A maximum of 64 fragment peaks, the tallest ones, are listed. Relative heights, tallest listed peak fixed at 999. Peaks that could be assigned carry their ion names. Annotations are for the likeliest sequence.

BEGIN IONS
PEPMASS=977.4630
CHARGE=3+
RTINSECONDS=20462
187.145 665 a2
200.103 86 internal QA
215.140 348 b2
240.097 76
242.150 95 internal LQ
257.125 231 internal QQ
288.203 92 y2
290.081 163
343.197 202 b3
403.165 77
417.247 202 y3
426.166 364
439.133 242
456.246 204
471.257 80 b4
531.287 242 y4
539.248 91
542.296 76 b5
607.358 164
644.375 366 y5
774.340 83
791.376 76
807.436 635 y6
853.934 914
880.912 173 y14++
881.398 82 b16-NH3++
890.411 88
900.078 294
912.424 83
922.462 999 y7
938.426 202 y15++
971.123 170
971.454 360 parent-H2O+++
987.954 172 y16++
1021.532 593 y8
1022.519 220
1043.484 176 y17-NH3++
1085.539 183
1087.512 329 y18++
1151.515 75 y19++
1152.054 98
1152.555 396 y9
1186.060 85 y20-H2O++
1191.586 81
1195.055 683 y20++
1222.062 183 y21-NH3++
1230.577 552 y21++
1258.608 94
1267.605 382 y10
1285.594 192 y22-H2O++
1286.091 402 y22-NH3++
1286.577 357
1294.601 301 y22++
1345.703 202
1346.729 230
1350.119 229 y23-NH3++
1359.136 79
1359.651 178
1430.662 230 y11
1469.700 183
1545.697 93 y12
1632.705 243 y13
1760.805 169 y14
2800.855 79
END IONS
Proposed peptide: TLQQASQAQVDKSDYDMVDYLNELR [99%]
Elemental formula: C124H196N34O46S; Theoretical neutral mass: 2929.3764 Da; Error: -3.1 ppm; Matched intensity: 68%; Protein: Importin subunit beta-1 (KPNB1, Q14974); Position in protein: 738-762; Observed mass: 2929.367 Da; Order not shown by the fragments: T1-L2, A8-Q9, L24-R25

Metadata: Taxon: Homo sapiens. Experimental condition: material: cell lysate tryptic digest; method: 1D RP UHPLC-MS/MS, 600 min gradient. Fragmentation | HCD.